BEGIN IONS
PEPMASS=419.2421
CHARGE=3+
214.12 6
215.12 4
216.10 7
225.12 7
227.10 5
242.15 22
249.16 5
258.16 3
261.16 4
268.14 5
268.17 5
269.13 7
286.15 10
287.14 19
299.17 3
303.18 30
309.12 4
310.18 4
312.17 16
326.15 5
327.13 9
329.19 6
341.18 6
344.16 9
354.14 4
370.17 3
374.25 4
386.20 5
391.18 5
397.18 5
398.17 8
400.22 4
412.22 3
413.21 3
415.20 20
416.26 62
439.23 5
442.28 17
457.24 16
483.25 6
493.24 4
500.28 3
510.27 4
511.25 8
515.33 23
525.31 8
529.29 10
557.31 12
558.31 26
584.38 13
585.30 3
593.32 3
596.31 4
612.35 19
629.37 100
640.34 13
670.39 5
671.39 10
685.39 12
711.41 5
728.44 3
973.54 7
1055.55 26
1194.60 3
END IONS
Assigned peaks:
214.12	int. VN
216.10	int. TN
225.12	b2-NH3
242.15	b2
269.13	int. TNA-H2O
286.15	y2-NH3
287.14	int. TNA
303.18	y2
326.15	int. QTN-H2O
344.16	int. QTN
386.20	int. TNAV
415.20	int. QTNA
416.26	y3
439.23	b4-H2O
457.24	b4
510.27	b5-H2O
511.25	b5-NH3
515.33	y4
612.35	y5-NH3
629.37	y5
711.41	y6-NH3
728.44	y6
Proposed peptides:
- IQTNAVNVLQR	almost certain, 99%
Mods: none; Elemental formula: C53H94N18O17; Monoisotopic mass: 1254.7044 Da; Mass error: +0.0 ppm; Explained intensity: 56%; Bonds covered: 7 of 10; Residues the ladder does not order: I1-Q2, T3-N4, Q10-R11

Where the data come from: Sampled organism(s): Saccharomyces cerevisiae. The sample: material: mitochondria. Proteins were subjected to digestion with trypsin. Note that the instrument was impact II. Multiply charged fragments may be listed at their singly charged m/z, since the data were charge-deconvoluted.